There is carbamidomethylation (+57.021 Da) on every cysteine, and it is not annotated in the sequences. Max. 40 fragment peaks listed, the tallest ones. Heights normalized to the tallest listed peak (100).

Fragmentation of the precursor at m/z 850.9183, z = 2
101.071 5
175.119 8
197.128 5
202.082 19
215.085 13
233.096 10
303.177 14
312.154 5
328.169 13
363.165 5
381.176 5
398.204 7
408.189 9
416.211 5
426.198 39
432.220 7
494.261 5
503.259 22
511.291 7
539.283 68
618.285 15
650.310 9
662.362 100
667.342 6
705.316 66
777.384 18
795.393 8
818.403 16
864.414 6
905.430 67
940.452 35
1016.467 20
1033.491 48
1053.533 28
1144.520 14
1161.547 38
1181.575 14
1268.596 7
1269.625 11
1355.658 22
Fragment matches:
| m/z | ion |
|---|---|
| 101.071 | imm Q |
| 175.119 | y1 |
| 215.085 | b2-H2O |
| 233.096 | b2 |
| 328.169 | b3-H2O |
| 416.211 | internal ISSQ |
| 662.362 | y5 |
| 777.384 | y6 |
| 940.452 | y7 |
| 1053.533 | y8 |
| 1181.575 | y9 |
| 1355.658 | y11 |
Hits:
1. MTISSQLYDPLNYR (0.99)
Modifications: none; Error: -1.1 ppm; Share of listed intensity explained: 33%; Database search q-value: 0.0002; From protein: Male fertility factor kl3 (kl-3, A8Y5B7); Protein's organism: Drosophila melanogaster; Precursor neutral mass: 1699.822 Da; Residues whose order the peaks leave open: M1-T2, P10-Y13

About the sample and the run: The origin of the sample is Drosophila melanogaster. Conditions of this sample: strain: w1118; material: sperm from seminal vesicles; time: 7 days old; medium: cornmeal medium. Protein cleavage by trypsin. MS/MS acquired on Q Exactive.